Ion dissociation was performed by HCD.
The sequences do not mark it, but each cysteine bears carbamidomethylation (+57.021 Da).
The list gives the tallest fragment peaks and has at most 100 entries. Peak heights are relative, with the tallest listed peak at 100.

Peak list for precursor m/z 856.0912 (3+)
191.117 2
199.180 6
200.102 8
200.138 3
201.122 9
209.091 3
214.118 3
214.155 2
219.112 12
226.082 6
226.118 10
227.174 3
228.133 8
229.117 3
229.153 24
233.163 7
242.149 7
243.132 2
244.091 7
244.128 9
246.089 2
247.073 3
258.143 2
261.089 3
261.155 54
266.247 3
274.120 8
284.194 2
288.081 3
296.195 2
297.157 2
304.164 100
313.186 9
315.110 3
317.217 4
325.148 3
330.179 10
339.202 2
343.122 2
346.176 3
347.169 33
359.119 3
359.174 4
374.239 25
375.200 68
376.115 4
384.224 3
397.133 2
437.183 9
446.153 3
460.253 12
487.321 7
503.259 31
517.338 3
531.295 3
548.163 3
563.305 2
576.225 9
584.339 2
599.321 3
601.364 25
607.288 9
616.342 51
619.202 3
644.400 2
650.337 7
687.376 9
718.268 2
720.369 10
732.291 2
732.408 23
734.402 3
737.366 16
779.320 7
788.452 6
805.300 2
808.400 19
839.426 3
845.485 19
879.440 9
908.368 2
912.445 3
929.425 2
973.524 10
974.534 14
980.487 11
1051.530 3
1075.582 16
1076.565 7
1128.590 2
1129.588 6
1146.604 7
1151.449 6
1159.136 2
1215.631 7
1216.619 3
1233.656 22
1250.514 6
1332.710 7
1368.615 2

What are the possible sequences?
[+43.0058]-LFAQLAGDDMEVSATELMNILNK, probability 90%

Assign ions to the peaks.
internal FA-CO	191.12
internal IL-CO	199.18
internal AQ	200.10
internal NI-CO	200.14
internal EV-CO	201.12
internal QL-CO	214.16
internal FA	219.11
internal IL	227.17
internal NI	228.13
internal EV	229.12
internal QL	242.15
internal EL	243.13
internal AGD	244.09
y2-NH3	244.13
internal MN	246.09
internal DM	247.07
internal VSA	258.14
internal ME	261.09
y2	261.16
internal GDD	288.08
b2	304.16
internal AQL	313.19
internal FAQ	347.17
internal AGDD	359.12
internal LMN	359.17
y3	374.24
b3	375.20
internal DME	376.12
internal AQLA	384.22
internal FAQL	460.25
y4	487.32
b4	503.26
y5-NH3	584.34
b5-NH3	599.32
y5	601.36
b5	616.34
b6	687.38
y6	732.41
y7	845.49
y8	974.53
y9	1075.58
y10-H2O	1128.59
y10-NH3	1129.59
y10	1146.60
y11-H2O	1215.63
y11-NH3	1216.62
y11	1233.66
y12	1332.71